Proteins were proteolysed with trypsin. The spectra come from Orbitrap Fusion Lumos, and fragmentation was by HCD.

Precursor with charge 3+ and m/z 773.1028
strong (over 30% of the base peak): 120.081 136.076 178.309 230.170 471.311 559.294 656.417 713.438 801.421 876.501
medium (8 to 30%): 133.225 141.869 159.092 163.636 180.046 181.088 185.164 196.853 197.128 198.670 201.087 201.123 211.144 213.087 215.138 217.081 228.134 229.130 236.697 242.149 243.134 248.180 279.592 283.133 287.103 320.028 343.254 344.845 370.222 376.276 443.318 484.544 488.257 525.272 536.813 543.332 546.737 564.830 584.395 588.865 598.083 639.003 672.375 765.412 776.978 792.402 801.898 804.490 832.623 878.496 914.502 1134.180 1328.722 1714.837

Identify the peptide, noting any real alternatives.
#1 (tmt)-AAVLEYLTAEILELAGNAAR (confidence 99%)

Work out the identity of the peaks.
136.076 immonium Y, 229.130 y2-NH3, 230.170 tag ion, 242.149 internal LAG, 443.318 a3, 471.311 b3, 488.257 y5, 559.294 y6, 584.395 b4, 672.375 y7, 713.438 b5, 801.421 y8, 876.501 b6, 914.502 y9, 1328.722 y13